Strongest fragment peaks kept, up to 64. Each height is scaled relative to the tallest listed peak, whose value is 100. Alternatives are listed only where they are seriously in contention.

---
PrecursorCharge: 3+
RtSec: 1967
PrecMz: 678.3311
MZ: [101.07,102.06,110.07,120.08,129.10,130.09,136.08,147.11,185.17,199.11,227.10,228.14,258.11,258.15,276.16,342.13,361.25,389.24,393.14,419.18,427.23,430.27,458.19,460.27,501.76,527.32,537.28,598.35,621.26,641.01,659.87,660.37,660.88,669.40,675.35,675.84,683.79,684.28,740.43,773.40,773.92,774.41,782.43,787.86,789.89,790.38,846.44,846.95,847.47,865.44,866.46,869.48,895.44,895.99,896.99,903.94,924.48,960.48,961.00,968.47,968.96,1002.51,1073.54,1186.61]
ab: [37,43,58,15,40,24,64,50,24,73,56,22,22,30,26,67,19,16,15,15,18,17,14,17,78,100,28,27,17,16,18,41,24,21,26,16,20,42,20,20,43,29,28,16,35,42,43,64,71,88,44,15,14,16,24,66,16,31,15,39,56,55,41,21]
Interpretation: PEDINDYLAHGGYQALEK (0.99)
Chemical formula: C90H133N23O31
Backbone bonds with an ion: 13 of 17
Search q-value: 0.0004
Peptide ends: one end was not made by the enzyme
Matched peaks: 101.07 = Q immonium, 102.06 = E immonium, 110.07 = H immonium, 129.10 = y1-H2O+, 130.09 = y1-NH3+, 136.08 = Y immonium, 147.11 = y1+, 199.11 = a2+, 227.10 = b2+, 228.14 = internal IN, 258.15 = y2-H2O+, 276.16 = y2+, 342.13 = b3+, 389.24 = y3+, 393.14 = internal NDY, 458.19 = internal DIND, 460.27 = y4+, 501.76 = y9++, 537.28 = y10++, 675.35 = y12++, 684.28 = b6+, 789.89 = y14++, 790.38 = y14++ isotope, 846.44 = y15++, 846.95 = y15++ isotope, 865.44 = y8+, 895.44 = y16-NH3++, 903.94 = y16++, 968.47 = y17++, 968.96 = y17++ isotope, 1002.51 = y9+, 1073.54 = y10+, 1186.61 = y11+

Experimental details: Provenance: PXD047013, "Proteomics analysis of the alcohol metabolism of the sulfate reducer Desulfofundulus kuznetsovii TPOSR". The specimen is from Desulfofundulus sp. TPOSR. Conditions of this sample: strain: TPOSR (DSM 110707); genome: GCF_011393055.1; material: cells; time: mid-exponential phase. The protease here was trypsin. Spectra were recorded on Orbitrap Exploris 480 using HCD fragmentation.